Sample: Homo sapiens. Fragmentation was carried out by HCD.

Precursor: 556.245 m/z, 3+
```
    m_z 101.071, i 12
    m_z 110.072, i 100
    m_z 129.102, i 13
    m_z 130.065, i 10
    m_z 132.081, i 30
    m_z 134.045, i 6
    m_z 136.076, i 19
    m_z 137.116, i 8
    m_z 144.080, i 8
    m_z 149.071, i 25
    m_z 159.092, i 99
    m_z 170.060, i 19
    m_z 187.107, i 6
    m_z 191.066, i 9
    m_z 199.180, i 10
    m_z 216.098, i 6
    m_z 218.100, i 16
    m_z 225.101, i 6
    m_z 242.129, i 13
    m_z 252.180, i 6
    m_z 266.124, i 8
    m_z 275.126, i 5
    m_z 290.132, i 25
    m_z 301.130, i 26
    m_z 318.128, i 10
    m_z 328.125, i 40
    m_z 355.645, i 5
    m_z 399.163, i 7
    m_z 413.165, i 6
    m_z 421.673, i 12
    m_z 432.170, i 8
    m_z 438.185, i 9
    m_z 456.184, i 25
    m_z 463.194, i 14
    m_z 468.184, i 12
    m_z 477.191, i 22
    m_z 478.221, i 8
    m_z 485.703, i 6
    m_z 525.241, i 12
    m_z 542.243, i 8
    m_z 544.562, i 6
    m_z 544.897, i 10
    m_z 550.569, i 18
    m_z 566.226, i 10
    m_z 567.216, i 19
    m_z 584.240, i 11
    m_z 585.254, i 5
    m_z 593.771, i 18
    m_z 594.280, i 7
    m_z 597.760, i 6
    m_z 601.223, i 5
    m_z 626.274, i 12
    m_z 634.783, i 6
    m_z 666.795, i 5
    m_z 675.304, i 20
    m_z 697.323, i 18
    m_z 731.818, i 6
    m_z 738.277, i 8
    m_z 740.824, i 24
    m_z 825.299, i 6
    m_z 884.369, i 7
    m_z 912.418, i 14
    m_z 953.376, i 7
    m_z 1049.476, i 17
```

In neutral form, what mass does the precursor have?
By the relation M = (m/z − 1.00728) × 3, M is 1665.713 Da.

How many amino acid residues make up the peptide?
A total of 14 residues.

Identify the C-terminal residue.
Aspartate (D).

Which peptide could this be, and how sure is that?
WMYHHSQLQGAHGD
Certainty: 99%

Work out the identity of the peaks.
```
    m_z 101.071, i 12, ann immonium Q
    m_z 110.072, i 100, ann immonium H
    m_z 129.102, i 13, ann unknown
    m_z 130.065, i 10, ann unknown
    m_z 132.081, i 30, ann unknown
    m_z 134.045, i 6, ann y1
    m_z 136.076, i 19, ann immonium Y
    m_z 137.116, i 8, ann unknown
    m_z 144.080, i 8, ann unknown
    m_z 149.071, i 25, ann unknown
    m_z 159.092, i 99, ann immonium W
    m_z 170.060, i 19, ann unknown
    m_z 187.107, i 6, ann unknown
    m_z 191.066, i 9, ann y2
    m_z 199.180, i 10, ann unknown
    m_z 216.098, i 6, ann int(SQ)
    m_z 218.100, i 16, ann unknown
    m_z 225.101, i 6, ann unknown
    m_z 242.129, i 13, ann unknown
    m_z 252.180, i 6, ann unknown
    m_z 266.124, i 8, ann int(GAH)
    m_z 275.126, i 5, ann int(HH)
    m_z 290.132, i 25, ann a2
    m_z 301.130, i 26, ann int(YH)
    m_z 318.128, i 10, ann b2
    m_z 328.125, i 40, ann y3
    m_z 355.645, i 5, ann unknown
    m_z 399.163, i 7, ann y4
    m_z 413.165, i 6, ann unknown
    m_z 421.673, i 12, ann b6^2+
    m_z 432.170, i 8, ann int(MYH)
    m_z 438.185, i 9, ann unknown
    m_z 456.184, i 25, ann y5
    m_z 463.194, i 14, ann unknown
    m_z 468.184, i 12, ann unknown
    m_z 477.191, i 22, ann b7-NH3^2+
    m_z 478.221, i 8, ann unknown
    m_z 485.703, i 6, ann b7^2+
    m_z 525.241, i 12, ann y10^2+
    m_z 542.243, i 8, ann b8^2+
    m_z 544.562, i 6, ann unknown
    m_z 544.897, i 10, ann unknown
    m_z 550.569, i 18, ann p-NH3^3+
    m_z 566.226, i 10, ann y6-H2O
    m_z 567.216, i 19, ann y6-NH3
    m_z 584.240, i 11, ann y6
    m_z 585.254, i 5, ann y11-NH3^2+
    m_z 593.771, i 18, ann y11^2+
    m_z 594.280, i 7, ann unknown
    m_z 597.760, i 6, ann b9-NH3^2+
    m_z 601.223, i 5, ann unknown
    m_z 626.274, i 12, ann b10-NH3^2+
    m_z 634.783, i 6, ann b10^2+
    m_z 666.795, i 5, ann y12-NH3^2+
    m_z 675.304, i 20, ann y12^2+
    m_z 697.323, i 18, ann y7
    m_z 731.818, i 6, ann y13-H2O^2+
    m_z 738.277, i 8, ann unknown
    m_z 740.824, i 24, ann y13^2+
    m_z 825.299, i 6, ann unknown
    m_z 884.369, i 7, ann unknown
    m_z 912.418, i 14, ann y9
    m_z 953.376, i 7, ann b7-NH3
    m_z 1049.476, i 17, ann y10
```

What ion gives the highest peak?
The peak at m/z 110.072 is the ion immonium H, which here means the immonium ion of histidine.